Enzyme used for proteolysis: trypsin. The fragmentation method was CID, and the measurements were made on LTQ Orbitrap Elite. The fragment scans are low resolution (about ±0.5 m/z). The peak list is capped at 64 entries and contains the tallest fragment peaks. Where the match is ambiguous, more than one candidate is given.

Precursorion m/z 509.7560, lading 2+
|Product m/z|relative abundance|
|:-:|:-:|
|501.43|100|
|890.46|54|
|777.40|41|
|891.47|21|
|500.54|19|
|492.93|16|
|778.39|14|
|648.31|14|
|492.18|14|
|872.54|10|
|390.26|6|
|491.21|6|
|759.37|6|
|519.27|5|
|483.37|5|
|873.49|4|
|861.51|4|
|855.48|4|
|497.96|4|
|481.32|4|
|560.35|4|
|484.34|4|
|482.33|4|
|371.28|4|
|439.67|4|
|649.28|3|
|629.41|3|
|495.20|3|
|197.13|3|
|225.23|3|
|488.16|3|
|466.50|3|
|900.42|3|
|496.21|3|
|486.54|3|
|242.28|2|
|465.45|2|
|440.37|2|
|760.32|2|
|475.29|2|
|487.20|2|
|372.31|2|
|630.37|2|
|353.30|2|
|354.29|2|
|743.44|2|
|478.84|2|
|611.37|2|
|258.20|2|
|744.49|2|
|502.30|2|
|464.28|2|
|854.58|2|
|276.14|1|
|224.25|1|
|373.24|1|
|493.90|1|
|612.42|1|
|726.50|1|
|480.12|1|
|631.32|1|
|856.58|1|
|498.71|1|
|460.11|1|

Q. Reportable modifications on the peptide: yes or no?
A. No, none to report.

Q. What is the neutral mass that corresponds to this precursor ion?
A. The calculation (m/z − 1.00728) × 2 returns 1017.497 Da.

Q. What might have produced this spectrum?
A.
* KLEEENEK: 99%

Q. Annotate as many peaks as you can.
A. 390.26 [y3+]; 519.27 [y4+]; 648.31 [y5+]; 777.40 [y6+]; 890.46 [y7+]; 242.28 [b2+]; 371.28 [b3+]; 629.41 [b5+]; 743.44 [b6+]; 872.54 [b7+]; 759.37 [y6-H2O+]; 225.23 [b2-NH3+]; 353.30 [b3-H2O+]; 483.37 [b4-NH3+]; 855.48 [b7-NH3+]; 649.28 [y5+ isotope]; 778.39 [y6+ isotope]; 856.58 [b7-NH3+ isotope]; 891.47 [y7+ isotope]

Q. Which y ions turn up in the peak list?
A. y3, y4, y5, y6 and y7.

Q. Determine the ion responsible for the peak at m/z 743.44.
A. At m/z 743.44 the ion is b6+, which denotes the first 6 residues (KLEEEN), charge 1+.

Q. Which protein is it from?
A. Cell shape-determining protein MreC (mreC, A0AAX3GW41), residues 88 to 95; the same sequence is also encoded elsewhere (other genes: 1).

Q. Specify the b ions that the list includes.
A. b2, b3, b5, b6 and b7.